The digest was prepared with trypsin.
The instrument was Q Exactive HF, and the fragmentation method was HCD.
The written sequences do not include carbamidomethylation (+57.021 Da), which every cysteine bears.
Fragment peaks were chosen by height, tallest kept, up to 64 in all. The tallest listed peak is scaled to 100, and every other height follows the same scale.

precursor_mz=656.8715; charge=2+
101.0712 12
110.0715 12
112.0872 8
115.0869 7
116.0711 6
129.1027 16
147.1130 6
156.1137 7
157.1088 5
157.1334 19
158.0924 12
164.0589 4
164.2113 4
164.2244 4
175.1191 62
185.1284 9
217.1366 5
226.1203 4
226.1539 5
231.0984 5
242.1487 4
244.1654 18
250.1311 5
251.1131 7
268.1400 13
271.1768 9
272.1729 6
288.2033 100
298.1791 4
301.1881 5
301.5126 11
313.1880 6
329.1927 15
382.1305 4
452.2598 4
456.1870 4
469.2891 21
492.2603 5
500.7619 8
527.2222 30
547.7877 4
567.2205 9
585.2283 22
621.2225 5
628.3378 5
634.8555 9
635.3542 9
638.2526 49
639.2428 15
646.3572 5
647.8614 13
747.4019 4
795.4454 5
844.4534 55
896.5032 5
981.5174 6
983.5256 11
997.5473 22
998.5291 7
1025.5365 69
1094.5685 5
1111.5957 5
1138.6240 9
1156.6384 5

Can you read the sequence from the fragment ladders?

Neutral mass 1311.728 Da (precursor m/z 656.8715, 2+).

y series, C-terminal end first, starting from the mass of water plus a proton (19.018):
y1 175.1191: +156.1013 = R
y2 288.2033: +113.0842 = L/I
y(n) 646.3572: +358.1539 = a stretch that the mass alone does not identify
y(n) 747.4019: +101.0447 = T
y(n) 844.4534: +97.0515 = P
From the last y ion up to MH+: 468.28 = a stretch that the mass alone does not identify

b ions: N-terminus first, starting mass one proton (1.007):
b2 185.1284: +184.1211 = a gap that fits A + L/I (order open)
b3 313.1880: +128.0596 = Q
b4 469.2891: +156.1011 = R
b(n) 795.4454: +326.1563 = a stretch that the mass alone does not identify
b(n) 896.5032: +101.0578 = T
b(n) 1025.5365: +129.0333 = E
b(n) 1138.6240: +113.0875 = L/I
Subtract the last b ion from the whole peptide (MH+, less water): 156.10 = R

Given the precursor mass, the b ion at 795.4454 and the y ion at 646.3572 break bonds that are 128.06 apart: a gap that fits Q, or A + G (order open)

The steps fix <184.1211>QRPT<128.06>TELR, where a mass stands for residues that they leave open. Read L as L or I.

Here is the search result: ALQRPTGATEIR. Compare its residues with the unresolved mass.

184.1211 Da is AL, whose residues add up to 184.121.
128.06 Da is GA, whose residues add up to 128.059.
Calculated mass 1311.726 Da; observed 1311.728 Da.

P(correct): 99%
Marked peaks:
* 101.0712 = immonium Q
* 112.0872 = immonium R-NH3
* 157.1088 = y1-H2O
* 157.1334 = a2
* 158.0924 = y1-NH3
* 175.1191 = y1
* 185.1284 = b2
* 231.0984 = internal TE
* 242.1487 = internal LQ
* 271.1768 = y2-NH3
* 288.2033 = y2
* 313.1880 = b3
* 452.2598 = b4-NH3
* 469.2891 = b4
* 628.3378 = y6-H2O
* 646.3572 = y6
* 647.8614 = parent-H2O 2+
* 747.4019 = y7
* 795.4454 = b8
* 844.4534 = y8
* 896.5032 = b9
* 983.5256 = y9-NH3
* 997.5473 = a10
* 1025.5365 = b10
* 1111.5957 = y10-NH3
* 1138.6240 = b11